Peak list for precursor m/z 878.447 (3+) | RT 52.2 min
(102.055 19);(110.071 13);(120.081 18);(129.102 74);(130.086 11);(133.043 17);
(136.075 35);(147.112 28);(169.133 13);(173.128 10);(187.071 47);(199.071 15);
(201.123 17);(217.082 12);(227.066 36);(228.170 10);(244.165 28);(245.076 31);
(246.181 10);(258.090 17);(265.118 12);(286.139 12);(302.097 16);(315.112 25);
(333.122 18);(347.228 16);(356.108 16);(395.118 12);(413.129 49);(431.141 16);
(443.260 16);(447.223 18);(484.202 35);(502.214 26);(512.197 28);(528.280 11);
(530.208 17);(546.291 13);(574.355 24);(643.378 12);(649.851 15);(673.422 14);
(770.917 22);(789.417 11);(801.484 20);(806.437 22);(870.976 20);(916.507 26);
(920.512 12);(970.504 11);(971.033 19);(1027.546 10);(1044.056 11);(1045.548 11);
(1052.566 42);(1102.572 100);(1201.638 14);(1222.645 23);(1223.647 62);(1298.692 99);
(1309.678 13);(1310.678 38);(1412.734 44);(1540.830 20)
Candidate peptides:
#1 EDEGVYTVTVKNPVGEDQVNLTVK: 99%
Monoisotopic mass: 2632.3232 Da
Explained intensity: 71%
Source protein: Myosin-binding protein C, cardiac-type (MYBPC3, Q14896)
Location: 744-767
Species: Homo sapiens
Neutral mass: 2632.319 Da
Order taken from the database: E1-D2, E3-G4, T9-V10, N20-L21
Annotated peaks:
(102.055 19) a1;(110.071 13) n/a;(120.081 18) n/a;(129.102 74) y1-H2O;(130.086 11) y1-NH3;(133.043 17) n/a;
(136.075 35) imm Y;(147.112 28) y1;(169.133 13) n/a;(173.128 10) TV-CO internal;(187.071 47) EG internal;(199.071 15) n/a;
(201.123 17) TV internal;(217.082 12) a2;(227.066 36) b2-H2O;(228.170 10) y2-H2O;(244.165 28) n/a;(245.076 31) b2;
(246.181 10) y2;(258.090 17) n/a;(265.118 12) YT internal;(286.139 12) EGV internal;(302.097 16) DEG internal;(315.112 25) n/a;
(333.122 18) n/a;(347.228 16) y3;(356.108 16) b3-H2O;(395.118 12) n/a;(413.129 49) b4-H2O;(431.141 16) b4;
(443.260 16) TVKN internal;(447.223 18) n/a;(484.202 35) n/a;(502.214 26) a5;(512.197 28) b5-H2O;(528.280 11) n/a;
(530.208 17) b5;(546.291 13) n/a;(574.355 24) y5;(643.378 12) n/a;(649.851 15) y12^2+;(673.422 14) y6;
(770.917 22) y14^2+;(789.417 11) n/a;(801.484 20) y7;(806.437 22) n/a;(870.976 20) y16^2+;(916.507 26) y8;
(920.512 12) y17^2+;(970.504 11) n/a;(971.033 19) y18^2+;(1027.546 10) y9-H2O;(1044.056 11) y19-NH3^2+;(1045.548 11) y9;
(1052.566 42) y19^2+;(1102.572 100) y10;(1201.638 14) y11;(1222.645 23) n/a;(1223.647 62) n/a;(1298.692 99) y12;
(1309.678 13) n/a;(1310.678 38) n/a;(1412.734 44) y13;(1540.830 20) y14

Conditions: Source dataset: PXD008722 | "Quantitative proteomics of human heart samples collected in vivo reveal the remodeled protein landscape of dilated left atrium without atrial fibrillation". Organism of origin: Homo sapiens. The sample: material: right atrium biopsy; clinical group: mitral valve regurgitation; fraction: 12. Peptides were generated by digestion with trypsin. The spectra come from Q Exactive, and fragmentation was by HCD.